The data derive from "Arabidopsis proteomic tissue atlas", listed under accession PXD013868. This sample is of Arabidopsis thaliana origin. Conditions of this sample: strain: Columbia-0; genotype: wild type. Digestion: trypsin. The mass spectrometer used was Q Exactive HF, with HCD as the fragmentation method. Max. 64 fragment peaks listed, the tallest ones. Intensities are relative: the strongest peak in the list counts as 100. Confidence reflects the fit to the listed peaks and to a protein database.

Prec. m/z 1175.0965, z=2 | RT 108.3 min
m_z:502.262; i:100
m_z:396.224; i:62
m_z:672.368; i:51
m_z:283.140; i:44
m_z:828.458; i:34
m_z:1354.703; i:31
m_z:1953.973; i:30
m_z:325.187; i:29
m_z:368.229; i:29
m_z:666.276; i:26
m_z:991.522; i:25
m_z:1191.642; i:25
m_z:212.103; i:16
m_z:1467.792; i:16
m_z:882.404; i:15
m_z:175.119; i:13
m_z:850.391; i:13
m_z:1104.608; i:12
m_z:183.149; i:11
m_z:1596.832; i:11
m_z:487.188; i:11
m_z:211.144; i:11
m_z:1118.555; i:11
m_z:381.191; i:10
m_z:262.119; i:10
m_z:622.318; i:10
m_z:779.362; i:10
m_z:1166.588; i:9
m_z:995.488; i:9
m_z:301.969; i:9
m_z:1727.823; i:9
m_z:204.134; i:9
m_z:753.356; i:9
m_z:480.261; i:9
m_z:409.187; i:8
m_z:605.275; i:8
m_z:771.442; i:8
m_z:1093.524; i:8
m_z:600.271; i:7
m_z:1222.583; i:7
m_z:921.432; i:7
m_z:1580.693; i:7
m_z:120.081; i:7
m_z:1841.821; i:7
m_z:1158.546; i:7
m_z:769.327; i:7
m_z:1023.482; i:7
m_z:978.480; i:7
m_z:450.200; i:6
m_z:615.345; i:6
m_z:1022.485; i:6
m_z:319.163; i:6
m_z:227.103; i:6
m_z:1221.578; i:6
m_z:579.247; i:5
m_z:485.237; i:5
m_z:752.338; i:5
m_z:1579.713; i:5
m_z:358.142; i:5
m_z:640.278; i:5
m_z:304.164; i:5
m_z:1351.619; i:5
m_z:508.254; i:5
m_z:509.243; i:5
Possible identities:
  LPNAPEMEIYSLYGVGIPTER [confident, 99%]
Molecular formula: C106H165N25O33S; Calculated mass: 2348.1722 Da; Error: +2.6 ppm; Backbone bonds with an ion: 18 of 20; Neutral mass: 2348.178 Da
Fragment assignments: y1 (175.12), a2 (183.15), b2 (211.14), PN internal (212.10), PE internal (227.10), PNA internal (283.14), y2 (304.16), b3 (325.19), PEM internal (358.14), a4 (368.23), b4 (396.22), y4-NH3 (485.24), PEME internal (487.19), y4 (502.26), PEMEI internal (600.27), y5 (615.35), b6 (622.32), PNAPEM internal (640.28), y6 (672.37), b7 (753.36), y7 (771.44), y8 (828.46), b8 (882.40), y9 (991.52), b9 (995.49), y10 (1104.61), y20^2 (1118.56), b10 (1158.55), precursor-NH3^2 (1166.59), y11 (1191.64), y12 (1354.70), y13 (1467.79), y14 (1596.83), y17 (1953.97)
Looks chimeric with: GFGFVNFNDEGAATAAISEMDGK (2+), giving y2 (204.13), b3 (262.12), y3 (319.16), b4 (409.19), y4 (450.20), b5 (508.25), y5 (579.25), y6 (666.28), y7 (779.36), y9 (921.43), y10 (1022.49), y11 (1093.52), y13 (1221.58)